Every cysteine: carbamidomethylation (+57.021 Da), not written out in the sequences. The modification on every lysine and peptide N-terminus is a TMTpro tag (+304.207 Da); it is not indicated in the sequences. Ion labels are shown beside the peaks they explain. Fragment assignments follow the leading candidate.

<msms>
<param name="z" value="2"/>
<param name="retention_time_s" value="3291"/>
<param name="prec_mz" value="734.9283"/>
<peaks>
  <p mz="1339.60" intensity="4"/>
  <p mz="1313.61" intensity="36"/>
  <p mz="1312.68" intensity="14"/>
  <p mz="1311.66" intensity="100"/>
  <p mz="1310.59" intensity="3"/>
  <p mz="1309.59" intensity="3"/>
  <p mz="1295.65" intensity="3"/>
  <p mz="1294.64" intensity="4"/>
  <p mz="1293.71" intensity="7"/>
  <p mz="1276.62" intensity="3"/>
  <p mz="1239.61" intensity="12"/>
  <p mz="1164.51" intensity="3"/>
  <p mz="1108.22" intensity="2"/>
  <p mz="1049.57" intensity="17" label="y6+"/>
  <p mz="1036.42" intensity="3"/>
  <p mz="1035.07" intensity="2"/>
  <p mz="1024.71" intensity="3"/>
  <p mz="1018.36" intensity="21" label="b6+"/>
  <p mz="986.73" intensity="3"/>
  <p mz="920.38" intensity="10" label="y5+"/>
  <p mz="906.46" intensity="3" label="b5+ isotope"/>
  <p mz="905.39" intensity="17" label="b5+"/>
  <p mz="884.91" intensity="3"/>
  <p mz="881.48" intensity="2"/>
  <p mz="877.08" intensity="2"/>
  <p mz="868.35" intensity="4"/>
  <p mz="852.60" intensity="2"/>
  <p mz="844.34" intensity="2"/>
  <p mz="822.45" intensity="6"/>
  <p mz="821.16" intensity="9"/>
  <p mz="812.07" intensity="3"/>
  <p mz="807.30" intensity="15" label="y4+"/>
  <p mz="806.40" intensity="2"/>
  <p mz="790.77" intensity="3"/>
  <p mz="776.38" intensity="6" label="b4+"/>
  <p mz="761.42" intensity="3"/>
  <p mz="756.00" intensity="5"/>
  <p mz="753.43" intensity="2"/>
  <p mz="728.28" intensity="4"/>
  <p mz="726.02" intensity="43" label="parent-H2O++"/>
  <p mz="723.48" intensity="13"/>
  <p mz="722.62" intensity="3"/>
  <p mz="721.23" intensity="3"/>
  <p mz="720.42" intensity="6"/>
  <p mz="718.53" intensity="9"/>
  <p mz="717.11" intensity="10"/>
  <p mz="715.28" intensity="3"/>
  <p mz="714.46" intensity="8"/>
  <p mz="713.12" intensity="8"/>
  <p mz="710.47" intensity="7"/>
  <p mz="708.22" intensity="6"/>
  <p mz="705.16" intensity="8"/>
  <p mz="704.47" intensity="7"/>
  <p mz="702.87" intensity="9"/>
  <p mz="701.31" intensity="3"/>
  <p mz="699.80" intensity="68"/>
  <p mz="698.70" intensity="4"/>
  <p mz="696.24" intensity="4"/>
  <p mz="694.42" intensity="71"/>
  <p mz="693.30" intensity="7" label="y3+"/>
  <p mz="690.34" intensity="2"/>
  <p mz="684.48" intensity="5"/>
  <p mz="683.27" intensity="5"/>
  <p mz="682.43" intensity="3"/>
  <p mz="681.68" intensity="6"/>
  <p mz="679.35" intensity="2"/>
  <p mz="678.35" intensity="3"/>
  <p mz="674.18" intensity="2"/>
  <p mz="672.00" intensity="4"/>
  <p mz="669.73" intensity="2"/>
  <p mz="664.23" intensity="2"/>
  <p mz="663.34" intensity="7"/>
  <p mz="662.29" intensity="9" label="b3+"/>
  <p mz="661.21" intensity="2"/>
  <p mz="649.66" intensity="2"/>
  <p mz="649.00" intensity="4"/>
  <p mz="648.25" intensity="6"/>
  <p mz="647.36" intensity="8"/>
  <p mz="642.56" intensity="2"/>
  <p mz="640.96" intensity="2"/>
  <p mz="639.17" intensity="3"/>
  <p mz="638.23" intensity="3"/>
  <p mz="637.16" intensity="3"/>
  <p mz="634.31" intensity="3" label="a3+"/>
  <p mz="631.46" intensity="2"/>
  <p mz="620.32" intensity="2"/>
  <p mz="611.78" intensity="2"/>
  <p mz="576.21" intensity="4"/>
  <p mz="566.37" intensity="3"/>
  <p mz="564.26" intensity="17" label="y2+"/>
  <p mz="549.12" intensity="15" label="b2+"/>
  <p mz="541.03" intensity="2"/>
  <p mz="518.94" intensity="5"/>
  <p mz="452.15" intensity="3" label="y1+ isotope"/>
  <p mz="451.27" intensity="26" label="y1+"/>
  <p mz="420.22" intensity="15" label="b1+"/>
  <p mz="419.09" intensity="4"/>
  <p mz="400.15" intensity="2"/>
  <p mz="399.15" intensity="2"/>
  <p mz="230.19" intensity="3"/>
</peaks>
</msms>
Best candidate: DEINELK - high
Modified residues: only the fixed ones; Elemental formula: C52[13C]14H111N11[15N]4O21; Backbone bonds with an ion: 6 of 6; Protein: Coiled-coil domain-containing protein 141 (CCDC141, Q6ZP82); Protein positions: 904-910

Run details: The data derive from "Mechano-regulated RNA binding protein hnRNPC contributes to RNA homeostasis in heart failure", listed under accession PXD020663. Source species: Homo sapiens. The protease used was trypsin. Spectra from Orbitrap Fusion Lumos, fragmentation method CID. Fragment masses are of low resolution, good to about 0.5 m/z.